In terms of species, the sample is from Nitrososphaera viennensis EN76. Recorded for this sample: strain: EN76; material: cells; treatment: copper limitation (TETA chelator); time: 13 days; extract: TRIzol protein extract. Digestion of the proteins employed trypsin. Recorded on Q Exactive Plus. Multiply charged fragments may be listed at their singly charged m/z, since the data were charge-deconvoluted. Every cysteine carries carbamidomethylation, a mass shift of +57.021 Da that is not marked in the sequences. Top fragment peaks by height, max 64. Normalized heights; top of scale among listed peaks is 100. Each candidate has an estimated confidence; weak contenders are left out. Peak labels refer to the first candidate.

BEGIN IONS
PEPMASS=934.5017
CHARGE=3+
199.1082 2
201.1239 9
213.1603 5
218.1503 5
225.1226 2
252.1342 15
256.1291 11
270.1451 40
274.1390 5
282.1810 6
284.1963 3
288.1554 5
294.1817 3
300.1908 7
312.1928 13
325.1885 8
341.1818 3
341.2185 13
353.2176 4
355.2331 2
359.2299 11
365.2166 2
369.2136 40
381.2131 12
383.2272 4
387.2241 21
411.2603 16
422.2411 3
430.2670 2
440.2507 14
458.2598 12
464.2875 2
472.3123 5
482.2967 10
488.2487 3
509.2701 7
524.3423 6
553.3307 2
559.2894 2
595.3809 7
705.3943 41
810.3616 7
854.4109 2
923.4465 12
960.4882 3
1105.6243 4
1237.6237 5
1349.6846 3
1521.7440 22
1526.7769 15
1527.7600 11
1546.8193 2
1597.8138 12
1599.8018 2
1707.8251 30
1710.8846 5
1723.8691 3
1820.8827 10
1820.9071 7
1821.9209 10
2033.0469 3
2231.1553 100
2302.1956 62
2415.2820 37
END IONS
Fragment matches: {"218.1503": "y2", "381.2131": "y3", "509.2701": "y4", "705.3943": "y6", "1105.6243": "y9", "1349.6846": "y11", "1521.7440": "y13", "1707.8251": "y14", "854.4109": "y14++", "1820.9071": "y15", "960.4882": "y16++", "2033.0469": "y17", "2231.1553": "y19", "2302.1956": "y20", "2415.2820": "y21", "201.1239": "b2", "288.1554": "b3", "387.2241": "b4", "270.1451": "b3-H2O", "369.2136": "b4-H2O", "482.2967": "b5-H2O", "553.3307": "b6-H2O", "359.2299": "a4", "199.1082": "internal PT", "213.1603": "internal VI", "256.1291": "internal SSV-H2O", "274.1390": "internal SSV", "282.1810": "internal IAP", "284.1963": "internal VIA", "294.1817": "internal PTL-H2O", "300.1908": "internal SVI", "312.1928": "internal PTL", "325.1885": "internal PVQ", "383.2272": "internal IAPT", "411.2603": "internal PTLV", "488.2487": "internal PVQY", "524.3423": "internal PTLVI", "559.2894": "internal PVQYA", "1821.9209": "y15 isotope"}
Hits:
1) LSSVIAPTLVIWGDEDRMIPVQYAK | 99%
Precursor error: -0.0 ppm; Share of listed intensity explained: 77%; Bond coverage: 16 of 24; Taxon: Nitrososphaera viennensis; Neutral mass: 2800.483 Da